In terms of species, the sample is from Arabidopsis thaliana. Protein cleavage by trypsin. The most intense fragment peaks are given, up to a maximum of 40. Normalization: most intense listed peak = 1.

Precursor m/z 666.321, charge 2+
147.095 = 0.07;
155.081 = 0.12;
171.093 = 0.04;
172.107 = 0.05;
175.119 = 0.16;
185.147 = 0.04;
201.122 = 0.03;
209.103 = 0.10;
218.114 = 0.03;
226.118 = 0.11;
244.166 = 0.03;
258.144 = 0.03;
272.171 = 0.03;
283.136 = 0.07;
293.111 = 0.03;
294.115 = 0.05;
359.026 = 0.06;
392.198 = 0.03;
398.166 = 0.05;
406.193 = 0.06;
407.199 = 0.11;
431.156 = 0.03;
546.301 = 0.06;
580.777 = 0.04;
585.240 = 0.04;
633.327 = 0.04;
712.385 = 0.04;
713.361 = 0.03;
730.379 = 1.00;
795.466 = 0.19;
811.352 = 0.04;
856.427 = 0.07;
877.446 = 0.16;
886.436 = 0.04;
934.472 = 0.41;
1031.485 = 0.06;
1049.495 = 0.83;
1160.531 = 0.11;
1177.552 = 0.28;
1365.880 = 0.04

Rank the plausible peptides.
GPQN[+0.9840]GFPSSGLNR
Reliability: very high

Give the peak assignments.
y1+: 175.119
y5+: 546.301
y6+: 633.327
y7+: 730.379
y8+: 877.446
y9+: 934.472
y10+: 1049.495
y11+: 1177.552
b2+: 155.081
b3+: 283.136
b4+: 398.166
y7-NH3+: 713.361
y10-H2O+: 1031.485
y11-NH3+: 1160.531
PQ internal: 226.118
SGL internal: 258.144

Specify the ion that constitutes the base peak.
That peak, m/z 730.379, is y7+: the last 7 residues (PSSGLNR), charge 1+.